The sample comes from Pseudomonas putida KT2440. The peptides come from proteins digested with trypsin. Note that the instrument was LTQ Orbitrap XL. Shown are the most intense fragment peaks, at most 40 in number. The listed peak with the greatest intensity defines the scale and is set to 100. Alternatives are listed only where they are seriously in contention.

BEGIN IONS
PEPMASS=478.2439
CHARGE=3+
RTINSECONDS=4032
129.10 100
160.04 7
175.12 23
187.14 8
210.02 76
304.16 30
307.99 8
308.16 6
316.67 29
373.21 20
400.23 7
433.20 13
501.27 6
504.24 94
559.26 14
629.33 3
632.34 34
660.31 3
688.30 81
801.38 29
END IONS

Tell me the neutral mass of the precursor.
1431.710 Da. Working: subtract the proton mass 1.00728 from the m/z, then multiply by 3.

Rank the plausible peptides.
SRWEEIKAEER (confidence 99%)

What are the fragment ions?
175.12 [y_1], 304.16 [y_2], 308.16 [y_5-NH3 2+], 316.67 [y_5 2+], 373.21 [y_6 2+], 433.20 [y_3], 504.24 [y_4], 559.26 [b_4], 632.34 [y_5], 660.31 [a_5], 688.30 [b_5], 801.38 [b_6]

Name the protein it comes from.
Nucleoside triphosphate pyrophosphohydrolase (mazG, Q88MB7), residues 122 to 132.

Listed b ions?
b4, b5 and b6.

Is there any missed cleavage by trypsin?
2: after R2 and K7.

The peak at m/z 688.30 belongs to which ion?
m/z 688.30 is b_5: the first 5 residues (SRWEE), charge 1+.